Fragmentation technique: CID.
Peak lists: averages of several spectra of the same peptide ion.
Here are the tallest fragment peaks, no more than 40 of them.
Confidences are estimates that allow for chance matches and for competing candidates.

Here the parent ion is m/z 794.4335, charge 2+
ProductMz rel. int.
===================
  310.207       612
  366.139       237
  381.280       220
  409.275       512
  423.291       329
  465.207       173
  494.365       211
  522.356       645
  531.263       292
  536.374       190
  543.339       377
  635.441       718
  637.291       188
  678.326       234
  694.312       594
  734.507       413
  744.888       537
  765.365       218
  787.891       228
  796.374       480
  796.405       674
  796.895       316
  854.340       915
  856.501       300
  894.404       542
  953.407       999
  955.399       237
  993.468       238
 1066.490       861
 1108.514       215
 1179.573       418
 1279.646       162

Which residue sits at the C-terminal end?
Residue: lysine (K).

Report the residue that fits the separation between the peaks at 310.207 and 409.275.
Spacing 99.068 -> valine (V), residue mass 99.068.

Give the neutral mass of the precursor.
First m/z − 1.00728, then × 2: 1586.852 Da.

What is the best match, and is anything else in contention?
VPLVILVC[Carbamidomethyl]GTAC[Carbamidomethyl]TGK, 99%

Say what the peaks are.
- 465.207: y4
- 637.291: y6
- 694.312: y7
- 854.340: y8
- 953.407: y9
- 1066.490: y10
- 1179.573: y11
- 744.888: y14^2+
- 310.207: b3
- 409.275: b4
- 522.356: b5
- 635.441: b6
- 734.507: b7
- 381.280: a4
- 494.365: a5
- 423.291: internal PLVI
- 536.374: internal PLVIL

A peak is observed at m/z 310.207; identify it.
Ion: b3. m/z: 310.207. Corresponds to the first 3 residues (VPL), charge 1+.

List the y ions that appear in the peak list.
y4, y6, y7, y8, y9, y10, y11 and y14.